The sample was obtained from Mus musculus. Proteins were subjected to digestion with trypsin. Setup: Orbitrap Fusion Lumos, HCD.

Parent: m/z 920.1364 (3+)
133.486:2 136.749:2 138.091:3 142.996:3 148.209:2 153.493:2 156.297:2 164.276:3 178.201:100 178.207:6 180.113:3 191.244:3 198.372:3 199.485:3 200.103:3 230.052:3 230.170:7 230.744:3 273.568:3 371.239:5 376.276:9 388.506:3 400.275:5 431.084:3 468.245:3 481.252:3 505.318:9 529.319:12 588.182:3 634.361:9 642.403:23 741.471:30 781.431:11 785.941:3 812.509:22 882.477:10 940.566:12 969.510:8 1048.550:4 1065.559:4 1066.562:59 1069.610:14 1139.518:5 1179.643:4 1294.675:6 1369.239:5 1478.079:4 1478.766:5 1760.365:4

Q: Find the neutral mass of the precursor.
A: By the relation M = (m/z − 1.00728) × 3, M is 2757.387 Da.

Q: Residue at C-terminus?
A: Lysine (K)

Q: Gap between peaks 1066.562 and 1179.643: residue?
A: The gap comes to 113.081. The residue that fits is leucine or isoleucine (L/I), residue mass 113.084.

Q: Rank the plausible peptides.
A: (tmt)-AVEIVAQEM(ox)M(ox)TDLPSTFEEK(tmt)
Confidence: near certain, 99%
Other candidates: none found

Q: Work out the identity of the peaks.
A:
- 376.276: y1
- 505.318: y2
- 634.361: y3
- 781.431: y4
- 882.477: y5
- 969.510: y6
- 1066.562: y7
- 1179.643: y8
- 1294.675: y9
- 400.275: b2
- 529.319: b3
- 642.403: b4
- 741.471: b5
- 812.509: b6
- 940.566: b7
- 1069.610: b8
- 1048.550: y7-H2O
- 1478.766: y11-CH4SO
- 200.103: int. AQ
- 230.170: cleaved tag